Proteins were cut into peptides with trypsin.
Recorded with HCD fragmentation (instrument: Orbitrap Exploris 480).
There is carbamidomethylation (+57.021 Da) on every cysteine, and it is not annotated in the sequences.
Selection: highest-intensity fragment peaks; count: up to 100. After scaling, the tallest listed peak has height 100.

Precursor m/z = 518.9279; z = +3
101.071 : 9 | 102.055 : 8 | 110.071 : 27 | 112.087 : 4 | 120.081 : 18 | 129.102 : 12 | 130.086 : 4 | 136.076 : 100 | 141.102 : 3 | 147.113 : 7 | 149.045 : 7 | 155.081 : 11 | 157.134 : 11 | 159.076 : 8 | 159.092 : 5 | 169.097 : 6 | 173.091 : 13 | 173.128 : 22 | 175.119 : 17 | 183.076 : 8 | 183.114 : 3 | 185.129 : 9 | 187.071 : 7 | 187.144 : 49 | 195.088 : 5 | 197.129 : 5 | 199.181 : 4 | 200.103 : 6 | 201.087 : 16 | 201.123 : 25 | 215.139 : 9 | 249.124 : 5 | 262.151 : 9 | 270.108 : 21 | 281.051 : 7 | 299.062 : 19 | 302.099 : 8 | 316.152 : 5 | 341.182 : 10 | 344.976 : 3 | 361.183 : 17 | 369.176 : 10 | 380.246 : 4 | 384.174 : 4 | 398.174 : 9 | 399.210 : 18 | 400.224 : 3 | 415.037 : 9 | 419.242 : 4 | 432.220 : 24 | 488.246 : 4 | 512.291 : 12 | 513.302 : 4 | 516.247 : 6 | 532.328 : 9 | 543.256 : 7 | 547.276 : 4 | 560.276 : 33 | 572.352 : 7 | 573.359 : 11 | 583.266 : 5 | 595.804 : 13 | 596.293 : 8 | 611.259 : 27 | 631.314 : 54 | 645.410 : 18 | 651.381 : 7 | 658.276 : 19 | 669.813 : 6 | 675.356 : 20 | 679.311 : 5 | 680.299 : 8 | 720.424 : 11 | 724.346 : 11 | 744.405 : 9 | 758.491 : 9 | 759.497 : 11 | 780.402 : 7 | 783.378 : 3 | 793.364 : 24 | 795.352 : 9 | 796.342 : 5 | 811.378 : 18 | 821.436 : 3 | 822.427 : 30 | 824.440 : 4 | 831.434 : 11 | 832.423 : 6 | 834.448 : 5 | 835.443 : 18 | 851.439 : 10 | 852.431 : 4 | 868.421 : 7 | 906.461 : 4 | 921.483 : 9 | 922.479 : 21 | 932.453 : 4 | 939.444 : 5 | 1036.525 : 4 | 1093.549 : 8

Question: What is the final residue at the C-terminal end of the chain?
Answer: Arginine (R)

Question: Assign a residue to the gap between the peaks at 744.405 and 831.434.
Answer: The gap amounts to 87.029; the matching residue is serine (S) at residue mass 87.032.

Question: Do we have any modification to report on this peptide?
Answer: No, none.

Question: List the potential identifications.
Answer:
  GHMDGLLSIAQAGER - near certain, 99%

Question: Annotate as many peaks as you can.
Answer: 175.119: y1+; 361.183: y3+; 432.220: y4+; 560.276: y5+; 631.314: y6+; 744.405: y7+; 831.434: y8+; 195.088: b2+; 611.259: b6+; 724.346: b7+; 811.378: b8+; 543.256: y5-NH3+; 793.364: b8-H2O+; 906.461: b9-H2O+; 583.266: a6+; 783.378: a8+; 101.071: imm. Q; 102.055: imm. E; 110.071: imm. H; 112.087: imm. R-NH3
Apparently also in the isolation window: LSDFGVQLR [z=2] - 201.123: b2+; 316.152: b3+; 572.352: y5+; 834.448: y7+; 921.483: y8+